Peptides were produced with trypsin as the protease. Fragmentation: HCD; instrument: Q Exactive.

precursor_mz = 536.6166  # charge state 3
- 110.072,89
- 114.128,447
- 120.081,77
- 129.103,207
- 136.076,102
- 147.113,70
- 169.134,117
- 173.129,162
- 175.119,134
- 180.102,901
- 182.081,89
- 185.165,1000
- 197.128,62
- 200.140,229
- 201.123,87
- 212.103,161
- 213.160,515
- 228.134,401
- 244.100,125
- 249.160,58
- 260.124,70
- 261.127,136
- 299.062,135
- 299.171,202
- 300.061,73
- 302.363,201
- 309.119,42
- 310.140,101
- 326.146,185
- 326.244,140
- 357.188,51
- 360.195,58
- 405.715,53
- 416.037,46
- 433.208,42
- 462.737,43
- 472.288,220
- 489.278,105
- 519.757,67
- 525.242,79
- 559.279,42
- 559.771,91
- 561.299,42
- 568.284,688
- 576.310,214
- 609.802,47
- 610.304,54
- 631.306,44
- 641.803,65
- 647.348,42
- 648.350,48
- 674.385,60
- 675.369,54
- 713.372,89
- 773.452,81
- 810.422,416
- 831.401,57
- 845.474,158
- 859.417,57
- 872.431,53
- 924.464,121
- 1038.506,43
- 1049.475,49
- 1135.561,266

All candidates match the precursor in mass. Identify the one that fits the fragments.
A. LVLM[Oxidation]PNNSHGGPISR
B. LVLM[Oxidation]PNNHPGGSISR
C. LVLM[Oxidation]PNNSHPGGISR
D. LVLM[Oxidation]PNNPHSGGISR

D, LVLM[Oxidation]PNNPHSGGISR. Count the b and y ions that match: 13 for A, 13 for B, 13 for C and 16 for D.

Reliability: 99%
Labelled peaks: 185.17: a2 | 568.28: y11++ | 213.16: b2 | 810.42: y8 | 228.13: internal GGI | 1135.56: y11 | 576.31: y6 | 326.15: internal PNN | 173.13: internal IS-CO | 212.10: internal PN | 326.24: b3 | 261.13: internal LM[Oxidation] | 175.12: y1 | 924.46: y9 | 489.28: y5 | 559.77: y11-NH3++ | 713.37: y7 | 110.07: H immonium | 201.12: internal IS | 519.76: y10++ | 641.80: y12++ | 360.20: internal VLM[Oxidation] | 610.30: y12-CH4SO++ isotope | 405.72: y8++ | 357.19: y7++ | 609.80: y12-CH4SO++ | 1038.51: y10 | 462.74: y9++ | 559.28: y6-NH3